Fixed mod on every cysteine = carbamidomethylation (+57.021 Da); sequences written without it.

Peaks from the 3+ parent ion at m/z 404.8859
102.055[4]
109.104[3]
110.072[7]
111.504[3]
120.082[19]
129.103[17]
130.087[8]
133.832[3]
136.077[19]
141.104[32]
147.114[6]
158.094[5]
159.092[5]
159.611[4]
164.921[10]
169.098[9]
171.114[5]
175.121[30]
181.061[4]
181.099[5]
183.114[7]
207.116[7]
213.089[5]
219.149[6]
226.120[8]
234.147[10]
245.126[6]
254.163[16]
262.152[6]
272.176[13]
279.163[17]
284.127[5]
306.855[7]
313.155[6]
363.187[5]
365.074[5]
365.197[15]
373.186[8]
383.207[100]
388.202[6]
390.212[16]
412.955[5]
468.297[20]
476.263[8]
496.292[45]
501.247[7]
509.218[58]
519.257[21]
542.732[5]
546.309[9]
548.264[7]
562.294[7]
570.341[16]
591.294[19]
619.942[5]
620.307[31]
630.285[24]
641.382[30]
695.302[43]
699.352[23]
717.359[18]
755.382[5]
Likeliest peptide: RPEIPTEQSR 99%
Molecular formula: C50H85N17O18
Calculated monoisotopic mass: 1211.6258 Da
Error: +8.3 ppm
Backbone bonds with an ion: 8 of 9
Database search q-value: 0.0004
Source protein: ER membrane protein complex subunit 1 (EMC1, Q8N766)
Measured neutral mass: 1211.636 Da
Residues the ladder does not order: R1-P2
Ion assignments:
E immonium: 102.055
y1-NH3: 158.094
y1: 175.121
y2-NH3: 245.126
b2: 254.163
y2: 262.152
b3-H2O: 365.197
y3-NH3: 373.186
b3: 383.207
y3: 390.212
a4: 468.297
b4: 496.292
y4-H2O: 501.247
y4: 519.257
y5: 620.307
y6-H2O: 699.352
y6: 717.359

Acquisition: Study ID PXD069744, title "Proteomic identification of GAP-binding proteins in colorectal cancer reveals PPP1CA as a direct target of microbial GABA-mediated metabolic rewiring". Organism(s): Homo sapiens. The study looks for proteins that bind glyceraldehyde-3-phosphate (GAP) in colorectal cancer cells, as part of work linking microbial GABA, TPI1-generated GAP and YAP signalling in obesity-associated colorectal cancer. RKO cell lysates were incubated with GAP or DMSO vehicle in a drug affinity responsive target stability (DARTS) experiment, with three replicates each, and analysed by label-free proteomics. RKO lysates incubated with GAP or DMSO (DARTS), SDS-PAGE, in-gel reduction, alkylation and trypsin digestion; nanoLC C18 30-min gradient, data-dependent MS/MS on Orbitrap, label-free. Experimental condition: strain: RKO; material: cell lysate; health: colorectal cancer; treatment: vehicle (DMSO). Digestion was done with trypsin. Acquisition: HCD on Orbitrap Fusion Lumos.